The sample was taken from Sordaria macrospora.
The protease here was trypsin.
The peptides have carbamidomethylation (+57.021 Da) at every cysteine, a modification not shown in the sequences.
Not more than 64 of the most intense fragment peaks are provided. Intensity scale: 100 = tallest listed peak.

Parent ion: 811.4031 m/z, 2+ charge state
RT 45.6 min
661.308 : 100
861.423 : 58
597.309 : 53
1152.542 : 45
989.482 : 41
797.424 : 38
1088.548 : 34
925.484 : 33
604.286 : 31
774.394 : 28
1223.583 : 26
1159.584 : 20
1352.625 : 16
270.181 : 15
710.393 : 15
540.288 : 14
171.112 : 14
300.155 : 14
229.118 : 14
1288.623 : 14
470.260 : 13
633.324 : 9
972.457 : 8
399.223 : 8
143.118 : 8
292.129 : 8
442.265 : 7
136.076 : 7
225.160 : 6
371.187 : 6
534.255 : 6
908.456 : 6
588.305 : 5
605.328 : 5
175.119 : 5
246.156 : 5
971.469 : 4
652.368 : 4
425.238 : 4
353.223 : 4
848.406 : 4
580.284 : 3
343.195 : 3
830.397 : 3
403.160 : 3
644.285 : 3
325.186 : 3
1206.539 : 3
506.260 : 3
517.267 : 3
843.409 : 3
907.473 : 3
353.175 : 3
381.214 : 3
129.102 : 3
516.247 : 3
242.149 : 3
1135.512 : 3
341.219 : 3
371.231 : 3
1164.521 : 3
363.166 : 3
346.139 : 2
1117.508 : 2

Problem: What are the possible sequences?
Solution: GLVEAYQSIGPNM[Oxidation]AR (high)

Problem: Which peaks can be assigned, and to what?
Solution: 136.076 = immonium Y, 143.118 = a2, 171.112 = b2, 175.119 = y1, 229.118 = int. VE, 246.156 = y2, 270.181 = b3, 292.129 = int. YQ, 300.155 = int. VEA, 363.166 = int. AYQ, 371.231 = a4, 381.214 = b4-H2O, 399.223 = b4, 442.265 = a5, 470.260 = b5, 540.288 = y5-CH4SO, 597.309 = y6-CH4SO, 604.286 = y5, 605.328 = a6, 633.324 = b6, 644.285 = y6-NH3, 661.308 = y6, 710.393 = y7-CH4SO, 774.394 = y7, 797.424 = y8-CH4SO, 830.397 = b8-H2O, 843.409 = y8-H2O, 848.406 = b8, 861.423 = y8, 925.484 = y9-CH4SO, 971.469 = y9-H2O, 972.457 = y9-NH3, 989.482 = y9, 1088.548 = y10-CH4SO, 1135.512 = y10-NH3, 1152.542 = y10, 1159.584 = y11-CH4SO, 1223.583 = y11, 1288.623 = y12-CH4SO, 1352.625 = y12

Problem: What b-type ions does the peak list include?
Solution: b2, b3, b4, b5, b6 and b8.

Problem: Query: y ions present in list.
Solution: y1, y2, y5, y6, y7, y8, y9, y10, y11 and y12.

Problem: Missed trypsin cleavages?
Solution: No.

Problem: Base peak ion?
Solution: That's y6 at m/z 661.308, in other words the last 6 residues (GPNMAR), charge 1+.